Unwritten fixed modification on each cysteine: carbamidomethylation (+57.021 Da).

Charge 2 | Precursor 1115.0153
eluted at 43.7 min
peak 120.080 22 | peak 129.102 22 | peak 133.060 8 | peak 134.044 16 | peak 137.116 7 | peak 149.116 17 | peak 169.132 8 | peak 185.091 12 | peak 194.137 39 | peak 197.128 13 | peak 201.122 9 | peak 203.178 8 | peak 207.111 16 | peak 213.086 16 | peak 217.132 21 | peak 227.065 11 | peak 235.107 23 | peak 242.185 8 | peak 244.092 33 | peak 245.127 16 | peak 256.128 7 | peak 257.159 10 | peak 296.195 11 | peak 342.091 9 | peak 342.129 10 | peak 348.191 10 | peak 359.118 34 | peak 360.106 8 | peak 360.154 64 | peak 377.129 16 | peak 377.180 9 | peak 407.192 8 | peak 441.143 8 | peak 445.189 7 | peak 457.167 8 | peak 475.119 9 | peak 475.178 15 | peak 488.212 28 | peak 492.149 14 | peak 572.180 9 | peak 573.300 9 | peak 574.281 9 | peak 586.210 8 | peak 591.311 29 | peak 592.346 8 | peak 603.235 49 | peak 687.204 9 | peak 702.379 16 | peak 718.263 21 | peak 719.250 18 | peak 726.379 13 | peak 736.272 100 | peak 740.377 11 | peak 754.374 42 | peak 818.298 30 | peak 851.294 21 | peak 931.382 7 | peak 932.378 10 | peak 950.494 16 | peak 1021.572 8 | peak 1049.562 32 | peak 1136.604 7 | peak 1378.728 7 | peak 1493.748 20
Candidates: {"SFIKDYPVVSIEDPFDQDD": "secure"}
Modifications: none
Formula: C101H145N21O36
Protein match: Alpha-enolase (ENO1, P06733)
Residues: 282-300
Precursor neutral mass: 2228.016 Da
Residues the ladder does not order: S1-F2, K4-D5, P7-V8, I11-E12, P14-D16, Q17-D18
Peak identities:
* 120.080 = imm(F)
* 134.044 = y1
* 169.132 = PV-CO internal
* 185.091 = DP-CO internal
* 197.128 = PV internal
* 201.122 = SI internal
* 207.111 = a2
* 213.086 = DP internal
* 217.132 = PF-CO internal
* 235.107 = b2
* 242.185 = IK internal
* 244.092 = DQ internal
* 245.127 = PF internal
* 296.195 = PVV internal
* 342.129 = EDP internal
* 348.191 = b3
* 359.118 = y3-H2O
* 360.106 = y3-NH3
* 360.154 = DPF internal
* 377.129 = y3
* 407.192 = KDY internal
* 445.189 = SIED internal
* 475.178 = DPFD internal
* 488.212 = PFDQ internal
* 573.300 = b5-H2O
* 574.281 = b5-NH3
* 591.311 = b5
* 603.235 = PFDQD internal
* 718.263 = y6-H2O
* 719.250 = y6-NH3
* 726.379 = a6
* 736.272 = y6
* 754.374 = b6
* 851.294 = y7
* 950.494 = b8
* 1021.572 = a9
* 1049.562 = b9
* 1136.604 = b10
* 1378.728 = b12
* 1493.748 = b13

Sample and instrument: The biological source of the sample is Homo sapiens. Sample details: material: primary proximal tubular epithelial cells; method: SILAC spike-in (heavy reference), Q Exactive. Ions fragmented via HCD.